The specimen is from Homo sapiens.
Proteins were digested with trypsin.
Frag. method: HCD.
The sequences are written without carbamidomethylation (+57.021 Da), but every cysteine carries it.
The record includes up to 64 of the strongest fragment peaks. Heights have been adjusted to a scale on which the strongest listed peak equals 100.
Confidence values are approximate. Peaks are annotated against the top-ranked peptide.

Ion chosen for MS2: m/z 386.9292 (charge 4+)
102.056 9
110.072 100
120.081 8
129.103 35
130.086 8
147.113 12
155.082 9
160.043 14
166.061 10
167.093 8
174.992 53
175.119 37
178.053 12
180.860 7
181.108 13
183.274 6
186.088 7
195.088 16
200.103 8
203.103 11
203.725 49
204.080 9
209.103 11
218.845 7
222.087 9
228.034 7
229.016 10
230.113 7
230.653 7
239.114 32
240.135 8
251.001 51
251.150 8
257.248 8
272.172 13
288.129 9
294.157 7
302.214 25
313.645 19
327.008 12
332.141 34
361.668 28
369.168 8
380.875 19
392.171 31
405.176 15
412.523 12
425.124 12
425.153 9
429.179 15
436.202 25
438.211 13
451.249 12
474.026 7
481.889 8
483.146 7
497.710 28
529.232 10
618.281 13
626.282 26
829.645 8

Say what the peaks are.
175.119 is y1 +R | 392.171 is y3 +CG | 529.232 is y4 +H | 626.282 is y5 +P | 313.645 is y5++ | 429.179 is y7++ +AC | 497.710 is y8++ +H | 332.141 is y8+++ | 618.281 is y11++ +GAL | 412.523 is y11+++ | 436.202 is y12+++ +A | 481.889 is y13+++ +H | 361.668 is y13++++ | 239.114 is b2 +TH | 438.211 is b5 +AGA | 200.103 is int(AGA) | 110.072 is immonium H

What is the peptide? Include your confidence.
1) THAGALHACPHCGR	99%